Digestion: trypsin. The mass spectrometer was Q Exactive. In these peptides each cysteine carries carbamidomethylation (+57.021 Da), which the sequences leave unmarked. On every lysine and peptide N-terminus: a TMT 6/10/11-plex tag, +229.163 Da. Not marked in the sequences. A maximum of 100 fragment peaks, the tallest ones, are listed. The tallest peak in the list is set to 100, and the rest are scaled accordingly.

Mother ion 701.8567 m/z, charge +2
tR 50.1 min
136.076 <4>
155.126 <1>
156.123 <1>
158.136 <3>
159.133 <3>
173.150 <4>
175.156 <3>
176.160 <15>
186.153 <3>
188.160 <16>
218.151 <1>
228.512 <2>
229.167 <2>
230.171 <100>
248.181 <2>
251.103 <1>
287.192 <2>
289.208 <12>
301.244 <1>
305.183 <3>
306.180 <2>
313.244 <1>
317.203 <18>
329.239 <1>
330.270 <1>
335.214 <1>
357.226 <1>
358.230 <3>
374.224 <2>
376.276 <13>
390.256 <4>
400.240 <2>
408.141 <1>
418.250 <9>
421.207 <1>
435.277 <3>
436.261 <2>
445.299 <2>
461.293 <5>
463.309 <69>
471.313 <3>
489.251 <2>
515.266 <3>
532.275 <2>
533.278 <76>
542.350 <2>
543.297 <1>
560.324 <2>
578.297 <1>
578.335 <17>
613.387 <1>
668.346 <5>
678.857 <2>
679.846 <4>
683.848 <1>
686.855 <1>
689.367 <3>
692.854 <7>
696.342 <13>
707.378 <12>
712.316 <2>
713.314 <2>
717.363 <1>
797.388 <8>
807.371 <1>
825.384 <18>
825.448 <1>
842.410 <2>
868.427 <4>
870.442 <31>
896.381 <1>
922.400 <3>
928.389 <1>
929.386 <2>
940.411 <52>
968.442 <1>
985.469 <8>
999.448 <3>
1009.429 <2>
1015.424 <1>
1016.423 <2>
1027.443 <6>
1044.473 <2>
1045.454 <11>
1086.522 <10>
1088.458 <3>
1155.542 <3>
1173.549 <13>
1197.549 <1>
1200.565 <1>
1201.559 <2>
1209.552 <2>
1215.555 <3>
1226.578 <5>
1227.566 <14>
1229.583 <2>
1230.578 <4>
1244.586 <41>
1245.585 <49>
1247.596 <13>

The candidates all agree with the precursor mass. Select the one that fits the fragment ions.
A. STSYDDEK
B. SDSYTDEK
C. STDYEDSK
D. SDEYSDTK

Answer: C, STDYEDSK. Matched b and y ion counts: 7 for A, 4 for B, 14 for C and 4 for D.

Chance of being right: 0.99
Peaks accounted for:
376.276  y1
463.309  y2
578.335  y3
707.378  y4
870.442  y5
985.469  y6
1086.522  y7
317.203  b1
418.250  b2
533.278  b3
696.342  b4
825.384  b5
940.411  b6
1027.443  b7
445.299  y2-H2O
560.324  y3-H2O
689.367  y4-H2O
968.442  y6-NH3
400.240  b2-H2O
515.266  b3-H2O
807.371  b5-H2O
922.400  b6-H2O
1009.429  b7-H2O
289.208  a1
390.256  a2
668.346  a4
797.388  a5
999.448  a7
692.854  parent-H2O++
408.141  int DYE
136.076  imm. Y
230.171  whole tag